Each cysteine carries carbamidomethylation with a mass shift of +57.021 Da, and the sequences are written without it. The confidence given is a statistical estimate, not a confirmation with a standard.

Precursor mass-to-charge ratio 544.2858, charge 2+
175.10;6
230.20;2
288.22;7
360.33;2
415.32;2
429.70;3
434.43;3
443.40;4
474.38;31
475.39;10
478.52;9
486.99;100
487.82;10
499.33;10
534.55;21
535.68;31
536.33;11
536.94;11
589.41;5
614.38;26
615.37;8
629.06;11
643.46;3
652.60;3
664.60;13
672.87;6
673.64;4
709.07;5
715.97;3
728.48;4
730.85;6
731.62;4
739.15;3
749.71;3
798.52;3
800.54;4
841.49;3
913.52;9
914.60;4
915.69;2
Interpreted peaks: {"y1 +R": 175.10, "y2 +L": 288.22, "y3 +W": 474.38, "y4 +D": 589.41, "y7 2+ +NLR": 486.99, "b2 +N(deam)N": 230.20, "b4 +LR": 499.33, "b5 +D": 614.38, "b6 +W": 800.54, "b7 +L": 913.52, "y5-NH3": 728.48, "y6-NH3": 841.49, "precursor-H2O 2+": 535.68, "y3 isotope": 475.39, "b5 isotope": 615.37, "b7 isotope": 914.60}
Candidate: N(deam)NLRDWLR
Confidence: good, 95%
Mods: deamidation on N1
Formula: C47H74N16O14
Calculated mass: 1086.5570 Da
Precursor error: +0.0 ppm
Matched intensity: 64%
Bond coverage: 6 of 7

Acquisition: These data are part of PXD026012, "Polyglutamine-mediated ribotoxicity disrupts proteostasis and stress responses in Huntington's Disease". The study's record names Homo sapiens and Mus musculus. The study asks how polyglutamine-expanded huntingtin disrupts translation, leading to ribosome pausing, collisions and eIF5A depletion in Huntington's disease models. Proteomics was done on isolated polysomes, including RNase-digested polysomes, and on detergent-resistant aggregate fractions from HD mouse brain and cultured cells. enzyme=trypsin. MS2 resolution: low (0.5 m/z tolerance).